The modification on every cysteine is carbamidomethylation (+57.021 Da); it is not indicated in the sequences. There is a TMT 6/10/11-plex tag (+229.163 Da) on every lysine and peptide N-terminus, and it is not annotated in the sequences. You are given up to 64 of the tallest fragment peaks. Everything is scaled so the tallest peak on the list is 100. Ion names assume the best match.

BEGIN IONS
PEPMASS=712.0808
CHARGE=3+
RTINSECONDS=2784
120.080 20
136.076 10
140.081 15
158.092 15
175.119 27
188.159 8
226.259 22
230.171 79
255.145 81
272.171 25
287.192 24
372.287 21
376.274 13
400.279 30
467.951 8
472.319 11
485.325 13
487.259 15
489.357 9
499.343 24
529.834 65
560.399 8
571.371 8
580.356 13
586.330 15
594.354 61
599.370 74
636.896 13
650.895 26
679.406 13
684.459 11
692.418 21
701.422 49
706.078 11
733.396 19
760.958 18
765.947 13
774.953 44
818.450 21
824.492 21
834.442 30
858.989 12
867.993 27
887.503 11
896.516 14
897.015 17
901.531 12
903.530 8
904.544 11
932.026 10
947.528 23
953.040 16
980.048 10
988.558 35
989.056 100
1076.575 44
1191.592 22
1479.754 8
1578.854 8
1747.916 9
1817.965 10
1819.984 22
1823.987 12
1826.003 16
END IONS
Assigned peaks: 175.12 -> y1, 272.17 -> y2, 487.26 -> y5, 586.33 -> y6, 733.40 -> y7, 834.44 -> y8, 947.53 -> y9, 1076.58 -> y10, 1191.59 -> y11, 818.45 -> y13++, 287.19 -> b1, 400.28 -> b2, 499.34 -> b3, 472.32 -> b5++, 529.83 -> b6++, 594.35 -> b7++, 650.90 -> b8++, 701.42 -> b9++, 774.95 -> b10++, 824.49 -> b11++, 867.99 -> b12++, 896.52 -> b13++, 932.03 -> b14++, 158.09 -> y1-NH3, 255.15 -> y2-NH3, 692.42 -> b9-H2O++, 765.95 -> b10-H2O++, 858.99 -> b12-H2O++, 887.50 -> b13-H2O++, 706.08 -> precursor-H2O+++, 120.08 -> immonium F, 230.17 -> tag ion, 897.02 -> b13++ M+1
Candidates:
1. GIVSKDEITFVSGAPR | 99%
Mods: only the fixed ones
Intensity explained: 63%
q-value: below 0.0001
Protein: Integrin alpha-6 (ITGA6, P23229)
Protein positions: 306-321
Protein's organism: Homo sapiens
Measured neutral mass: 2133.221 Da

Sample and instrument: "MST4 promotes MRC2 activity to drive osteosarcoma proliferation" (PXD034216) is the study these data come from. The sample was taken from Homo sapiens. Experimental condition: strain: SaOS-2; material: osteosarcoma cells; tmt mix: MST4 overexpression and empty vector control, three replicates each. The digest was prepared with trypsin. Instrument and fragmentation method: Orbitrap Fusion, HCD.